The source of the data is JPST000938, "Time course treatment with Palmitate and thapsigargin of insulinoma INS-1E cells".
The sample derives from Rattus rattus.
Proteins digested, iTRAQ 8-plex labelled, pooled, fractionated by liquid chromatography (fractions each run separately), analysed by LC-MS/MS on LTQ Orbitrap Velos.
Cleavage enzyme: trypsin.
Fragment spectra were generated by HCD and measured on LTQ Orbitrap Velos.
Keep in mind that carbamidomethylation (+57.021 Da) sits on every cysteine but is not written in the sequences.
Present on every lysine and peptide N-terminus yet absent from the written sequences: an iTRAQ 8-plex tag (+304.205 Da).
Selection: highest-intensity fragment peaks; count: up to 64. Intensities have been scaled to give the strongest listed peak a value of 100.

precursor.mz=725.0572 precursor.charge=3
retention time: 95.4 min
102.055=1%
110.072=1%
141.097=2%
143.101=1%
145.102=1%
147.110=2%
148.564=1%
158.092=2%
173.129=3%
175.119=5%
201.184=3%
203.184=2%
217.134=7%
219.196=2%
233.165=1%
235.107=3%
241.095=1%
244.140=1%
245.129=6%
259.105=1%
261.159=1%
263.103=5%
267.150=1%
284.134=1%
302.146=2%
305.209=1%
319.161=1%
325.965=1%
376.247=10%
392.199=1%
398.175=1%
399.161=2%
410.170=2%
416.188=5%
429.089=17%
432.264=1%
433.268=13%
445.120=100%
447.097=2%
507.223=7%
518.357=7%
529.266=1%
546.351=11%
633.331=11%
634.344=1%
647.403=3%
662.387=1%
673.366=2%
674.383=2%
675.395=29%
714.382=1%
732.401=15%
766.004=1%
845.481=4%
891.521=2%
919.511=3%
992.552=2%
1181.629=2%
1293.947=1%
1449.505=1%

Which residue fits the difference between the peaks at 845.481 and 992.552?
The separation is 147.071, consistent with phenylalanine (F) at residue mass 147.068.

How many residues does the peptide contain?
It has 17 residues.

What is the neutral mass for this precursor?
Computed: 2172.150 Da. Method: (m/z − 1.00728) × 3.

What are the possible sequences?
AGLEPFFDFIVSINGSR (99%)

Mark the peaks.
175.119 [y1] | 633.331 [y6] | 732.401 [y7] | 845.481 [y8] | 992.552 [y9] | 376.247 [b1] | 433.268 [b2] | 546.351 [b3] | 675.395 [b4] | 919.511 [b6] | 1181.629 [b8] | 158.092 [y1-NH3] | 244.140 [y2-H2O] | 245.129 [y2-NH3] | 302.146 [y3-NH3] | 416.188 [y4-NH3] | 529.266 [y5-NH3] | 714.382 [y7-H2O] | 518.357 [a3] | 647.403 [a4] | 891.521 [a6] | 233.165 [internal FI-CO] | 235.107 [internal FD-CO] | 241.095 [internal NGS-H2O] | 259.105 [internal NGS] | 261.159 [internal FI] | 263.103 [internal FD] | 392.199 [internal PFF] | 410.170 [internal FFD] | 507.223 [internal PFFD] | 102.055 [imm. E] | 305.209 [whole tag] | 634.344 [y6 13C]

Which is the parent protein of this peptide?
Golgi reassembly stacking protein 2 (Gorasp2, A0A8I6A616, Rattus norvegicus), residues 31 to 47.

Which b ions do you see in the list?
b1, b2, b3, b4, b6 and b8.

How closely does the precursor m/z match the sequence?
That is an error of -1.1 ppm, since the calculated m/z is 725.0580.